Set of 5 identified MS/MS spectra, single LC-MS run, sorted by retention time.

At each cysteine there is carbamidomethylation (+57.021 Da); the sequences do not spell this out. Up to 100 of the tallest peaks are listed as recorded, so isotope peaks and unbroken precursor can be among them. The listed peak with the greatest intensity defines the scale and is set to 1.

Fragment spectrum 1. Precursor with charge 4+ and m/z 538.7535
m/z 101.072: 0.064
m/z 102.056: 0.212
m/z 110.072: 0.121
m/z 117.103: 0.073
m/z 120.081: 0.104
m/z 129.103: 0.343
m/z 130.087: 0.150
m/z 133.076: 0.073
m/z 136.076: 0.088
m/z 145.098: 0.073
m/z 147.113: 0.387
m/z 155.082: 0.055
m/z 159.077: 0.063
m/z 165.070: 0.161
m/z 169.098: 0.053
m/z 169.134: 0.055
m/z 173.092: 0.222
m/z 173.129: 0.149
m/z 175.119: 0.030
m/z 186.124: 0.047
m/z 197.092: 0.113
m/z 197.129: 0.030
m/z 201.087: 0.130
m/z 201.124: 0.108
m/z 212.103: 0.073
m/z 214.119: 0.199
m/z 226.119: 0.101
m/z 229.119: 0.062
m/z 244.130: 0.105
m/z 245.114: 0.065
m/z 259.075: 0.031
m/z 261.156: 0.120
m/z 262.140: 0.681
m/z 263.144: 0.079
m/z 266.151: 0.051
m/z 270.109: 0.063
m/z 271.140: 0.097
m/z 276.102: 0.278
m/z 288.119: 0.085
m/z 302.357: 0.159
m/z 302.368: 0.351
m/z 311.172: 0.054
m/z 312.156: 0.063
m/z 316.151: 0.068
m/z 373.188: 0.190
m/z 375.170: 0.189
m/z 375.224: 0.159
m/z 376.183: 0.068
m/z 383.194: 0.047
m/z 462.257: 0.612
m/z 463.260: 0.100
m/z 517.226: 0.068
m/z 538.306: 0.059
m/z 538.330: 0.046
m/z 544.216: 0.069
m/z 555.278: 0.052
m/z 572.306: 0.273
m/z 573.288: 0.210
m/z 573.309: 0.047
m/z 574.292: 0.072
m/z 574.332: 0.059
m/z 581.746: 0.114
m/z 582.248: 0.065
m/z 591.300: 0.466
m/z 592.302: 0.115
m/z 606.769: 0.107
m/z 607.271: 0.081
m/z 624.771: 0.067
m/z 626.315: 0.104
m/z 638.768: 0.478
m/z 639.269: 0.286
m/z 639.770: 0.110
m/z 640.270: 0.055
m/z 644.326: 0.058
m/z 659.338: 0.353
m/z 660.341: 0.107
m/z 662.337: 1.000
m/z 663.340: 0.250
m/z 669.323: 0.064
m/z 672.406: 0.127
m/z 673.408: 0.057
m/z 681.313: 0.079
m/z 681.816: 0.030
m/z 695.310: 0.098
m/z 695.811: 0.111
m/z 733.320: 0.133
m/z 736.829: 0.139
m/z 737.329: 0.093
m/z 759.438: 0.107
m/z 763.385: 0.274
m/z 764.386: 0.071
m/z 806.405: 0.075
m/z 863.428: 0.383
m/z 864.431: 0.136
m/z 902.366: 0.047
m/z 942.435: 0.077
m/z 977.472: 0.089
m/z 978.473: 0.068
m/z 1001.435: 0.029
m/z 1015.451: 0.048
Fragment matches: 147.113 is y1; 262.140 is y2; 375.224 is y3; 462.257 is y4; 591.300 is y5; 662.337 is y6; 763.385 is y7; 276.102 is b2; 375.170 is b3; 733.320 is b6; 517.226 is b8 2+; 581.746 is b9 2+; 638.768 is b10 2+; 695.310 is b11 2+; 129.103 is y1-H2O; 130.087 is y1-NH3; 244.130 is y2-H2O; 245.114 is y2-NH3; 573.288 is y5-H2O; 644.326 is y6-H2O; 373.188 is y7-H2O 2+; 212.103 is b2-CH4SO; 259.075 is b2-NH3; 311.172 is b3-CH4SO; 669.323 is b6-CH4SO; 736.829 is b12-H2O 2+; 145.098 is int(TA-CO); 155.082 is int(TA-H2O); 173.092 is int(TA); 173.129 is int(SI-CO); 201.087 is int(AE); 201.124 is int(SI); 229.119 is int(ID); 270.109 is int(AES-H2O); 288.119 is int(AES); 316.151 is int(SID); 544.216 is int(YHEN); 101.072 is imm Q; 102.056 is imm E; 110.072 is imm H; 136.076 is imm Y; 263.144 is y2 isotope; 463.260 is y4 isotope; 574.292 is y5-H2O isotope; 582.248 is b9 2+ isotope; 592.302 is y5 isotope; 639.269 is b10 2+ isotope; 639.770 is b10 2+ 2nd isotope; 640.270 is b10 2+ 3rd isotope; 663.340 is y6 isotope; 695.811 is b11 2+ isotope; 737.329 is b12-H2O 2+ isotope; 764.386 is y7 isotope
Candidate: M[Oxidation]QVDKDYHENLTAESIDK
Est. probability: 99%
Error: +2.7 ppm
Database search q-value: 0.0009

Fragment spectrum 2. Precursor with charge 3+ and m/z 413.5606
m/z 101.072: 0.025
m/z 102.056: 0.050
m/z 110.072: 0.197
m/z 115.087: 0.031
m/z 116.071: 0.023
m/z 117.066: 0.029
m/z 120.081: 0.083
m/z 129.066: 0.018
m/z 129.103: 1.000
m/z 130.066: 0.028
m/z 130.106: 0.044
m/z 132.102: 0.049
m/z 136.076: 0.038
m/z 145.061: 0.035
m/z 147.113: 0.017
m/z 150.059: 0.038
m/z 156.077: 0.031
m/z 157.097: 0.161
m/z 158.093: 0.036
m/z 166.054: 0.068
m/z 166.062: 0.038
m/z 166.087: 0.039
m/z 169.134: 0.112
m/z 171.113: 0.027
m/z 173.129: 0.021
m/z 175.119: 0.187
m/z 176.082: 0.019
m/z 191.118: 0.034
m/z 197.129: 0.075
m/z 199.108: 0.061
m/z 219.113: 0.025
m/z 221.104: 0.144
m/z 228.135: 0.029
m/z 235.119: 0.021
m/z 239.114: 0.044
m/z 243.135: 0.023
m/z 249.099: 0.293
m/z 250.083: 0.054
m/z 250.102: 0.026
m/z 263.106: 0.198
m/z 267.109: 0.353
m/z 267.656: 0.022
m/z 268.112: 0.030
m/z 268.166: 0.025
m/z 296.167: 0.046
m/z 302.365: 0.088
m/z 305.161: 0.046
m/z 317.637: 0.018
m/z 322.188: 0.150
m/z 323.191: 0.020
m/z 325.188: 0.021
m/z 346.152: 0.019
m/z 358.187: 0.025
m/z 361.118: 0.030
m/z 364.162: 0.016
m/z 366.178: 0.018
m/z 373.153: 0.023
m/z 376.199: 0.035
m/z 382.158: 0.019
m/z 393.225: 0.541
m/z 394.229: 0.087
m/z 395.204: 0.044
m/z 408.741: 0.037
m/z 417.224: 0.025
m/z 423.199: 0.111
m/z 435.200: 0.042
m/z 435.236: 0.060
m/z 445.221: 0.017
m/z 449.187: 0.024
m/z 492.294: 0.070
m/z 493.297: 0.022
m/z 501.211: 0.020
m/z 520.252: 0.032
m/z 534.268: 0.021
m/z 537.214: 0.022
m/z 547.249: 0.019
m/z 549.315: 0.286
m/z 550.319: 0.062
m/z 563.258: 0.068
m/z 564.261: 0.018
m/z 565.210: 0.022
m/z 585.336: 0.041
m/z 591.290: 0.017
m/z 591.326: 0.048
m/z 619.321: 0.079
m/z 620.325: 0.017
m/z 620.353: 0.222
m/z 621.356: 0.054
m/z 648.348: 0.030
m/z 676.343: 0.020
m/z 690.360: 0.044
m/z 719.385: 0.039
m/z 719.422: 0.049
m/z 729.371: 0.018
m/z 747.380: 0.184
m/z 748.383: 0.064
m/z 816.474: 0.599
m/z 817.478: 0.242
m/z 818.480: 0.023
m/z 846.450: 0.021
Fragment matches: 175.119 is y1; 322.188 is y2; 393.225 is y3; 492.294 is y4; 549.315 is y5; 620.353 is y6; 719.422 is y7; 816.474 is y8; 408.741 is y8 2+; 591.326 is y11 2+; 157.097 is b2; 423.199 is b4; 520.252 is b5; 619.321 is b6; 690.360 is b7; 747.380 is b8; 846.450 is b9; 158.093 is y1-NH3; 305.161 is y2-NH3; 376.199 is y3-NH3; 729.371 is b8-H2O; 129.103 is a2; 395.204 is a4; 719.385 is a8; 101.072 is int(AG-CO); 129.066 is int(AG); 169.134 is int(PV-CO); 171.113 is int(VA); 191.118 is int(AF-CO); 197.129 is int(PV); 219.113 is int(AF); 228.135 is int(VAG); 235.119 is int(HP); 239.114 is int(EH-CO); 249.099 is int(EH-H2O); 267.109 is int(EH); 268.166 is int(PVA); 325.188 is int(PVAG); 346.152 is int(EHP-H2O); 364.162 is int(EHP); 366.178 is int(VEH); 102.056 is imm E; 110.072 is imm H; 120.081 is imm F; 130.106 is a2 isotope; 250.102 is int(EH-H2O) isotope; 268.112 is int(EH) isotope; 323.191 is y2 isotope; 394.229 is y3 isotope; 493.297 is y4 isotope; 550.319 is y5 isotope; 620.325 is b6 isotope; 621.356 is y6 isotope; 748.383 is b8 isotope; 817.478 is y8 isotope; 818.480 is y8 2nd isotope
Candidate: GVEHPVAGVAFR
Est. probability: 99%
Error: +2.6 ppm
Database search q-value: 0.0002

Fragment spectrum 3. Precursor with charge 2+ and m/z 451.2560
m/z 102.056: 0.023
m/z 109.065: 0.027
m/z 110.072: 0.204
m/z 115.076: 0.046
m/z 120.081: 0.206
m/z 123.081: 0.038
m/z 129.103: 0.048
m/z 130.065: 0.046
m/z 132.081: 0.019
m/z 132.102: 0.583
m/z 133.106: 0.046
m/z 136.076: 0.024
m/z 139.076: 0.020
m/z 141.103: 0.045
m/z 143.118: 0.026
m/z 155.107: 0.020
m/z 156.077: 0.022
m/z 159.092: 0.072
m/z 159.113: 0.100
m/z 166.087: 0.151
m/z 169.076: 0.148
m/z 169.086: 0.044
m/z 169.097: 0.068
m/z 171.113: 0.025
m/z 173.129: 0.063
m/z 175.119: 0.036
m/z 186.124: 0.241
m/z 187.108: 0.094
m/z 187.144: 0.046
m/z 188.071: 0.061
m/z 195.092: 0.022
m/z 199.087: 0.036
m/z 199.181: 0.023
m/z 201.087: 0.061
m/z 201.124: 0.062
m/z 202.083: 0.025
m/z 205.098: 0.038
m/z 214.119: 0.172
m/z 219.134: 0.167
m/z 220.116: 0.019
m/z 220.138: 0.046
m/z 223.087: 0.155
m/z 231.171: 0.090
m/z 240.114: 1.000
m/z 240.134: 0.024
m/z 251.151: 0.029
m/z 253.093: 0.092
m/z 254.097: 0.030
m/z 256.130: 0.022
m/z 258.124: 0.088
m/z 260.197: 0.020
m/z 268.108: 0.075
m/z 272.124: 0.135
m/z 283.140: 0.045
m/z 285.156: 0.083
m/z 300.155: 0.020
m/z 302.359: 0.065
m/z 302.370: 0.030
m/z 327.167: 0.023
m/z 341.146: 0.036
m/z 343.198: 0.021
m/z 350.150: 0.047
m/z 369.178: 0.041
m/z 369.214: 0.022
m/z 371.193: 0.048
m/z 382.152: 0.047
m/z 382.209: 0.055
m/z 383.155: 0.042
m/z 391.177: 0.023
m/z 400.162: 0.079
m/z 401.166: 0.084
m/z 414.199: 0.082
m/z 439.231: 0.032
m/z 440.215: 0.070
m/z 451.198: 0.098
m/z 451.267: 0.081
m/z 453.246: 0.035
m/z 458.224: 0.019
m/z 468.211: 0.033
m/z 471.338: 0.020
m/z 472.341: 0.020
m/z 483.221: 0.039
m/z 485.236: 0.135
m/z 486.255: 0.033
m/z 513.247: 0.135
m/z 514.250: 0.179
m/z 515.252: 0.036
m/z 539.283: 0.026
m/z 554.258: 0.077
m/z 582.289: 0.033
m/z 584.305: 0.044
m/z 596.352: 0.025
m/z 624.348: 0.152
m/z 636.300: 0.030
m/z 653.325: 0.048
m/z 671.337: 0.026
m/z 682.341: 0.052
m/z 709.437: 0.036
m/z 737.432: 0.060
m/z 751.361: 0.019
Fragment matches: 132.102 is y1; 231.171 is y2; 214.119 is b2; 285.156 is b3; 414.199 is b4; 485.236 is b5; 584.305 is b6; 671.337 is b7; 468.211 is b5-NH3; 653.325 is b7-H2O; 186.124 is a2; 272.124 is int(AEA); 300.155 is int(VAE); 371.193 is int(VAEA); 102.056 is imm E; 133.106 is y1 isotope
Candidate: NVAEAVSVL
Est. probability: 99%
Error: +6.4 ppm
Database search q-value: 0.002

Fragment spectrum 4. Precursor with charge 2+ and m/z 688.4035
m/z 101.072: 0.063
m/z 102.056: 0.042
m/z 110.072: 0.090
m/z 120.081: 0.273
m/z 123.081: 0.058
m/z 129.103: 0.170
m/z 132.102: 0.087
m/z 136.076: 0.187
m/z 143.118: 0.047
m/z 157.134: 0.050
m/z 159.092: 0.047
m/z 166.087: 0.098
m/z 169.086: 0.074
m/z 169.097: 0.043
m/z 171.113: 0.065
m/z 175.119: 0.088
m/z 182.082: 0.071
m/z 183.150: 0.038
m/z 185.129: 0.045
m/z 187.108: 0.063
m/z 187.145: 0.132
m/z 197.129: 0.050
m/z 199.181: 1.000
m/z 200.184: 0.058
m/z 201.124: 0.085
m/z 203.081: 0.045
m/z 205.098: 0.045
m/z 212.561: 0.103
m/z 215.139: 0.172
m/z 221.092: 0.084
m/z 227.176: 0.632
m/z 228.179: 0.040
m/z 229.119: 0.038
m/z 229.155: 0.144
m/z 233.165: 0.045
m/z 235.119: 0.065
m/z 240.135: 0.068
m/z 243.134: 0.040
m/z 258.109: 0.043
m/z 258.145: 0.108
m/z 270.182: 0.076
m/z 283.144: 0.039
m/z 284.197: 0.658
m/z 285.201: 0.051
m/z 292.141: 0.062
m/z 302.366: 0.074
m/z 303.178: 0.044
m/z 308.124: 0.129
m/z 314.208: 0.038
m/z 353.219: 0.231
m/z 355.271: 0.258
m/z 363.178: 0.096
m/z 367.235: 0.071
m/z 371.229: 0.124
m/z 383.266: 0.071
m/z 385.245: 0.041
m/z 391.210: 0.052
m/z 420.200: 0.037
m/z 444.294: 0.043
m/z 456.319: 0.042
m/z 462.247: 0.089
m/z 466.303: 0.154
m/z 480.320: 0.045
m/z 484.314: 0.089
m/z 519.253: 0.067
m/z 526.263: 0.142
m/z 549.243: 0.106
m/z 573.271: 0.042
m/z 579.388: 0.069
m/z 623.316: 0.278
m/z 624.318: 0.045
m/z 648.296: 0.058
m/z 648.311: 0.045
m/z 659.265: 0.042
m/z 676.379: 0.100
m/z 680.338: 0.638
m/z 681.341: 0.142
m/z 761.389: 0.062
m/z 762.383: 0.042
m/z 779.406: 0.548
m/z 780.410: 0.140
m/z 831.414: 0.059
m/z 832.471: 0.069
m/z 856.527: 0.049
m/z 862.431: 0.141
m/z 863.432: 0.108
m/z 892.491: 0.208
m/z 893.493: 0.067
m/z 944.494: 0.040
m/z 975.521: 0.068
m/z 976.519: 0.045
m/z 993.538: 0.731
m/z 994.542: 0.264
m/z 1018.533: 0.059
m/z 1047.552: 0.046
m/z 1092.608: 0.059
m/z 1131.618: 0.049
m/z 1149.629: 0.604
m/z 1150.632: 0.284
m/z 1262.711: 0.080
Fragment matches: 132.102 is y1; 526.263 is y5; 623.316 is y6; 680.338 is y7; 779.406 is y8; 892.491 is y9; 993.538 is y10; 1092.608 is y11; 1149.629 is y12; 1262.711 is y13; 227.176 is b2; 284.197 is b3; 383.266 is b4; 484.314 is b5; 243.134 is y2-H2O; 761.389 is y8-H2O; 975.521 is y10-H2O; 1131.618 is y12-H2O; 466.303 is b5-H2O; 579.388 is b6-H2O; 199.181 is a2; 355.271 is a4; 456.319 is a5; 143.118 is int(LG-CO); 171.113 is int(LG); 187.145 is int(TI-CO); 197.129 is int(TI-H2O); 201.124 is int(VT); 215.139 is int(TI); 235.119 is int(PH); 240.135 is int(GVT-H2O); 258.109 is int(AGE); 258.145 is int(GVT); 270.182 is int(LGV); 292.141 is int(GPH); 314.208 is int(VTI); 363.178 is int(GPHA); 367.235 is int(IVGP); 371.229 is int(LGVT); 391.210 is int(VGPH); 102.056 is imm E; 110.072 is imm H; 200.184 is a2 isotope; 228.179 is b2 isotope; 285.201 is b3 isotope; 624.318 is y6 isotope; 681.341 is y7 isotope; 780.410 is y8 isotope; 893.493 is y9 isotope; 976.519 is y10-H2O isotope; 994.542 is y10 isotope; 1150.632 is y12 isotope
Candidate: ILGVTIVGPHAGEL
Est. probability: 99%
Error: +3.9 ppm
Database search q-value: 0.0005

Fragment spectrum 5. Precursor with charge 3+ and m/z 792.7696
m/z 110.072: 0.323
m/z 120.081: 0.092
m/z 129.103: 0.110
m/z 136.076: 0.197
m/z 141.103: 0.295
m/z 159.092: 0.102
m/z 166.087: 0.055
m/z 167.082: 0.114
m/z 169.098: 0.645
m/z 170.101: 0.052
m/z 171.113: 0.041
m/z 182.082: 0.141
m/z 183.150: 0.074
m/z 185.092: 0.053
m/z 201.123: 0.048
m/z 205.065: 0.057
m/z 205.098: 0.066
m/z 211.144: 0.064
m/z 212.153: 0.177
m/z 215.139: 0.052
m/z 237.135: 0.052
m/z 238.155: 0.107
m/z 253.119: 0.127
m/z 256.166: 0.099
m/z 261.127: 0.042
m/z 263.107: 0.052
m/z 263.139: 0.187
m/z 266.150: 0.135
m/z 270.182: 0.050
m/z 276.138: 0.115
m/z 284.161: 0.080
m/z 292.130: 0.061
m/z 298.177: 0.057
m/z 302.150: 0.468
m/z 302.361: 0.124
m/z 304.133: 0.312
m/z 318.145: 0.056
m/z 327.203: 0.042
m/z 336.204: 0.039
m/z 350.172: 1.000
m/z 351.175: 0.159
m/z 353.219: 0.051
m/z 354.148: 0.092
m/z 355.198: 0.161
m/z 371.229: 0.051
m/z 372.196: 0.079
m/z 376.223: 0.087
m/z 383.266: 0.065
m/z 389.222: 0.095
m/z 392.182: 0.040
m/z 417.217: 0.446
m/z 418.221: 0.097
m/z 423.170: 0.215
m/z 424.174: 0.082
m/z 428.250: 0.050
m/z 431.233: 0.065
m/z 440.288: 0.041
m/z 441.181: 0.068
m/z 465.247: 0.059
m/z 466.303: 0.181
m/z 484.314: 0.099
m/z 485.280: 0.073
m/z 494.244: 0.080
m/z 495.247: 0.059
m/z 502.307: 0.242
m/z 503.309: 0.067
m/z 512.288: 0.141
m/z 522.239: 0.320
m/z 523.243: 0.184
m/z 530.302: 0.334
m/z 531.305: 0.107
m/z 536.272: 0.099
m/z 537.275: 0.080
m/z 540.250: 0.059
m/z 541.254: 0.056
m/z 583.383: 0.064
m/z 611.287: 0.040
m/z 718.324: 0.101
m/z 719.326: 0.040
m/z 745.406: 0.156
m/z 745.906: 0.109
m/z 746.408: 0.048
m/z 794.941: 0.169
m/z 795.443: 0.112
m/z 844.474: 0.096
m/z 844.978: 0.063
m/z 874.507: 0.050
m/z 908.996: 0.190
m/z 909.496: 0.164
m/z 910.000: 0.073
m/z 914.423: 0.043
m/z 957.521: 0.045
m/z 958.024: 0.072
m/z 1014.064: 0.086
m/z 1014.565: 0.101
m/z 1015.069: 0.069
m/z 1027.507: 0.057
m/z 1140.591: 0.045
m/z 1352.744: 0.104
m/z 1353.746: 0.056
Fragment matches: 182.082 is y1; 253.119 is y2; 350.172 is y3; 428.250 is b4; 914.423 is b9; 1027.507 is b10; 1140.591 is b11; 1352.744 is b13; 745.406 is b14 2+; 794.941 is b15 2+; 844.474 is b16 2+; 908.996 is b17 2+; 957.521 is b18 2+; 1014.064 is b19 2+; 336.204 is int(VHV); 465.247 is int(HVVE); 110.072 is imm H; 136.076 is imm Y; 351.175 is y3 isotope; 745.906 is b14 2+ isotope; 746.408 is b14 2+ 2nd isotope; 795.443 is b15 2+ isotope; 844.978 is b16 2+ isotope; 909.496 is b17 2+ isotope; 910.000 is b17 2+ 2nd isotope; 958.024 is b18 2+ isotope; 1014.565 is b19 2+ isotope; 1015.069 is b19 2+ 2nd isotope; 1353.746 is b13 isotope
Candidate: KIADENGADLILVHVVEPIPAY
Est. probability: 99%
Error: +5.6 ppm
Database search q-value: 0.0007

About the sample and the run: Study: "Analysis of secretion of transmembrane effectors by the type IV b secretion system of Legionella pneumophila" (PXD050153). The biological material was derived from Legionella pneumophila. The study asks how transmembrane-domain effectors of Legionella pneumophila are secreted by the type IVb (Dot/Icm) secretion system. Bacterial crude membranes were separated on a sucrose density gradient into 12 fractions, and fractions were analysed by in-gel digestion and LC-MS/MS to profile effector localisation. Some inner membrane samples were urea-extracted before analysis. Protease used: trypsin. Fragment spectra were generated by HCD and measured on Q Exactive.